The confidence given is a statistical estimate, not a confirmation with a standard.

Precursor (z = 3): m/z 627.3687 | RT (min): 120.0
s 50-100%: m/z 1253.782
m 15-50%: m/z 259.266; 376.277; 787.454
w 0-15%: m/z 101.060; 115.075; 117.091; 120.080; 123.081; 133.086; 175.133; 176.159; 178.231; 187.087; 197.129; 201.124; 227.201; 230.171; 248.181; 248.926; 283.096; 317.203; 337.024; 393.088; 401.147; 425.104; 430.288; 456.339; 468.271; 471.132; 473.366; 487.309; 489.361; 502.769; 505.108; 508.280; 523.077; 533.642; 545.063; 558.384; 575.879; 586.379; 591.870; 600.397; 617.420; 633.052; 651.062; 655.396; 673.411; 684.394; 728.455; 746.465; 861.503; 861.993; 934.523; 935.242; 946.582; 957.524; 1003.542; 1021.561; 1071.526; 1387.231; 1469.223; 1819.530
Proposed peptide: [TMT6plex]-SIGVSNFSLEQLK[TMT6plex]
Match confidence: secure
Calculated mass: 1879.0821 Da
Precursor error: +1.2 ppm
Bonds covered: 12 of 12
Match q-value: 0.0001
Protein match: Aldo-keto reductase IolS (iolS, P46336)
Residues: 151-163
Organism: Bacillus subtilis
Order not shown by the fragments: none
Fragment ions: 120.080 F immonium | 230.171 whole tag | 317.203 b1 | 376.277 y1 | 430.288 b2 | 487.309 b3 | 489.361 y2 | 558.384 a4 | 586.379 b4 | 600.397 y3-NH3 | 617.420 y3 | 655.396 b5-H2O | 673.411 b5 | 728.455 y4-H2O | 746.465 y4 | 787.454 b6 | 934.523 b7 | 946.582 y6 | 1003.542 b8-H2O | 1021.561 b8

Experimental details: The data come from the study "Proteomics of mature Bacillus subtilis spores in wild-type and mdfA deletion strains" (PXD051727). Species: Bacillus subtilis PY79. Recorded for this sample: strain: PY79; material: mature spores; extract: high pH reversed-phase peptide fraction; fraction: 6. Enzyme used for proteolysis: trypsin. Instrument = Orbitrap Fusion.